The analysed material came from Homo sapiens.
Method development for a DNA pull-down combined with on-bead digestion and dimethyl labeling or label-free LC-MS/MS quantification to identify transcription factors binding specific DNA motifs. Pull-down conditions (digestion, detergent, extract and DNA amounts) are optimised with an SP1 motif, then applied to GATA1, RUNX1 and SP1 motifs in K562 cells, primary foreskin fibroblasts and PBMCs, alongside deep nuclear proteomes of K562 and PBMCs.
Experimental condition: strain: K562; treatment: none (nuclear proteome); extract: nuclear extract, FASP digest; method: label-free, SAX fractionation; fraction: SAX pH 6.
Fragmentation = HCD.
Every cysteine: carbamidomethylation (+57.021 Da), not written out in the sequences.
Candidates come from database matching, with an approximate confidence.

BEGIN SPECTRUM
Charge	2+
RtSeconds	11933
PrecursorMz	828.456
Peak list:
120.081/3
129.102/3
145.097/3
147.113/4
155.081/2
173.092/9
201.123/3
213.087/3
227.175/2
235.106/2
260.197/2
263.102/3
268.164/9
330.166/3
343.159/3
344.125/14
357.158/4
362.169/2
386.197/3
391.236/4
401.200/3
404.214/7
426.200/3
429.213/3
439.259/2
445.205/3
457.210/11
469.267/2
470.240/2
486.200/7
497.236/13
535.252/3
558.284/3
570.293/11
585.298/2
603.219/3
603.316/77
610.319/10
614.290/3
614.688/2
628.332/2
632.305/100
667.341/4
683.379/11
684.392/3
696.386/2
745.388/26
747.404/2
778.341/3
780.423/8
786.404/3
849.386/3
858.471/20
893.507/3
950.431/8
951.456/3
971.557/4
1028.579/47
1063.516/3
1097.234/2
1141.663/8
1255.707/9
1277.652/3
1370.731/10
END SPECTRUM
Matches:
#1 ATLDGGIGLLLPMQEK (confidence 0.99)
Formula: C73H126N18O23S | Calculated monoisotopic mass: 1654.8964 Da | Matched intensity: 62% | Cleavages seen: 12 of 15 | Source protein: Cleavage and polyadenylation specificity factor subunit 1 (CPSF1, Q10570) | Taxon: Homo sapiens | Measured neutral mass: 1654.897 Da | Residues whose order the peaks leave open: A1-T2, Q14-E15
Fragment ions:
* 129.102 = y1-H2O
* 145.097 = a2
* 147.113 = y1
* 155.081 = b2-H2O
* 173.092 = b2
* 227.175 = int LL
* 268.164 = b3-H2O
* 330.166 = int TLD
* 343.159 = int LDGG
* 357.158 = int PMQ
* 401.200 = b4
* 404.214 = y3
* 470.240 = int LPMQ
* 486.200 = int PMQE
* 497.236 = b6-H2O
* 535.252 = y4
* 610.319 = b7-H2O
* 614.290 = y5-H2O
* 628.332 = b7
* 632.305 = y5
* 667.341 = b8-H2O
* 745.388 = y6
* 780.423 = b9-H2O
* 858.471 = y7
* 893.507 = b10-H2O
* 971.557 = y8
* 1028.579 = y9
* 1141.663 = y10
* 1255.707 = y12
* 1370.731 = y13